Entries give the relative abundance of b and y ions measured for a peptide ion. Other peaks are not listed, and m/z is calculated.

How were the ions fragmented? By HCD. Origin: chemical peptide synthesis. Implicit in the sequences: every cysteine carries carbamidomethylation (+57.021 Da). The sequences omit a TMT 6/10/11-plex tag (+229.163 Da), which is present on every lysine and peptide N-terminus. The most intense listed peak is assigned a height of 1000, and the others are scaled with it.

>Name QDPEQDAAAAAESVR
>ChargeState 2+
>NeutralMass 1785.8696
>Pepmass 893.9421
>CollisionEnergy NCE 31
|m/z|相対強度|帰属|
|---:|---:|---:|
|175.119|110|y1|
|274.187|10|y2|
|358.229|150|b1|
|361.219|90|y3|
|473.256|1000|b2|
|561.299|20|y5|
|570.308|10|b3|
|632.336|20|y6|
|699.351|40|b4|
|703.373|10|y7|
|774.410|20|y8|
|827.410|20|b5|
|845.448|290|y9|
|942.437|240|b6|
|960.474|20|y10|
|1013.474|20|b7|
|1084.511|40|b8|
|1088.533|70|y11|
|1155.548|50|b9|
|1226.585|20|b10|
|1297.622|40|b11|
|1314.628|980|y13|
|1426.665|50|b12|
|1429.655|110|y14|
|1612.765|40|b14|

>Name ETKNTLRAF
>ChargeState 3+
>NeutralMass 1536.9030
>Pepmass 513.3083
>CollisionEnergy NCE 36
|m/z|相対強度|帰属|
|---:|---:|---:|
|166.086|324|y1|
|237.123|108|y2|
|359.213|162|b1|
|393.224|81|y3|
|409.263|243|b3^2|
|460.260|54|b2|
|466.284|432|b4^2|
|506.309|108|y4|
|516.808|1000|b5^2|
|539.832|108|y7^2|
|573.350|567|b6^2|
|590.356|432|y8^2|
|607.356|81|y5|
|721.399|162|y6|

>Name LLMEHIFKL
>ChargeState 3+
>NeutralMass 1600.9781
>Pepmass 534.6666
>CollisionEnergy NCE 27
|m/z|相対強度|帰属|
|---:|---:|---:|
|375.260|20|y4^2|
|427.244|1000|b5^2|
|443.789|90|y5^2|
|456.338|20|b2|
|483.786|380|b6^2|
|489.360|160|y2|
|557.320|90|b7^2|
|587.379|40|b3|
|636.428|630|y3|
|716.421|240|b4|
|749.512|180|y4|
|853.480|80|b5|